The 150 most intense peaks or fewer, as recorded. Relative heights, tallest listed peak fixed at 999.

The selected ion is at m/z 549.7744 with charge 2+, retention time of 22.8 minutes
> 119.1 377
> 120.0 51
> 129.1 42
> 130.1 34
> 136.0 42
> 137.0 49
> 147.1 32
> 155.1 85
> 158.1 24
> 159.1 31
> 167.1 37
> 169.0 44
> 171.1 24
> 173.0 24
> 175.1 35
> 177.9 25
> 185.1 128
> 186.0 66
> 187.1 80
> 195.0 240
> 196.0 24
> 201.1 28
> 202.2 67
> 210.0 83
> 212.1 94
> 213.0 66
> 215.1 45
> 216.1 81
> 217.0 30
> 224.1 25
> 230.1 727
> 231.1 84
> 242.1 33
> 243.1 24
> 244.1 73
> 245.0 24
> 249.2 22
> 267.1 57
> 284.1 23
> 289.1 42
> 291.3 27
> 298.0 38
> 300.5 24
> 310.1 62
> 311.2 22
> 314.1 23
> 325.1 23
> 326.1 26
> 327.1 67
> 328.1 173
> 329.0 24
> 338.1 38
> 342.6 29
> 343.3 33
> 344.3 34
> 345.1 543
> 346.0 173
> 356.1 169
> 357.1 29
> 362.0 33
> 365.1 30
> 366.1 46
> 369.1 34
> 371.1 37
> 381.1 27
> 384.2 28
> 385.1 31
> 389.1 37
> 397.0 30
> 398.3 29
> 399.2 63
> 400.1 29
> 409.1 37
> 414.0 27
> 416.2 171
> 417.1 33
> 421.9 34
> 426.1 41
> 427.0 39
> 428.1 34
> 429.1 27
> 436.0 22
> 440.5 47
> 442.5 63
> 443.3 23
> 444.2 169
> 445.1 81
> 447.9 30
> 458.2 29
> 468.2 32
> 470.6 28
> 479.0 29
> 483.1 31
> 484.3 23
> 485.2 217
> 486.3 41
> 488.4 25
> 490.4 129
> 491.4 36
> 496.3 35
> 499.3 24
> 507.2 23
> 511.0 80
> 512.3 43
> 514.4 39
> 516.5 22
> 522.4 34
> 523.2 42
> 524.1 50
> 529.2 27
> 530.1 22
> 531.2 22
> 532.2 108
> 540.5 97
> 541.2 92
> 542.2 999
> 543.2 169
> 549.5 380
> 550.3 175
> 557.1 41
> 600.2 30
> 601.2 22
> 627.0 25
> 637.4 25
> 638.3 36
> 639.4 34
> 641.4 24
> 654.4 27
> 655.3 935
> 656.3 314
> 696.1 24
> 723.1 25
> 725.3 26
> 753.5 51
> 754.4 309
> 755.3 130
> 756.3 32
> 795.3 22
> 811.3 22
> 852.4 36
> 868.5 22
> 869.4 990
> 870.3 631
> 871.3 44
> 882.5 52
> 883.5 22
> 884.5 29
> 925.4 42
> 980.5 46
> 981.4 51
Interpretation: TQDVLGENGR(+10) - 0.99
PTMs: a heavy SILAC label on R10
Bonds covered: 8 of 9
Organism: Saccharomyces cerevisiae
Order not shown by the fragments: T1-Q2
Peak assignments: 185.1 = y1, 212.1 = b2-H2O, 224.1 = y2-H2O, 230.1 = b2, 242.1 = y2, 327.1 = b3-H2O, 328.1 = b3-NH3, 345.1 = b3, 356.1 = y3, 357.1 = y3 13C, 416.2 = a4, 426.1 = b4-H2O, 444.2 = b4, 468.2 = y4-NH3, 485.2 = y4, 486.3 = y4 13C, 490.4 = y9-H2O++, 540.5 = precursor-H2O++, 542.2 = y5, 543.2 = y5 13C, 655.3 = y6, 656.3 = y6 13C, 725.3 = b7-H2O, 754.4 = y7, 755.3 = y7 13C, 869.4 = y8, 870.3 = y8 13C

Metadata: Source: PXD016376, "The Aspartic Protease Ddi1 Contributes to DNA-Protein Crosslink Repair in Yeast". Taxon: Saccharomyces cerevisiae. Sample conditions: material: chromatin fraction. Protein digestion was performed with trypsin. Measured on Orbitrap Fusion (HCD). Fragments were measured at unit resolution, so match them within 0.5 m/z.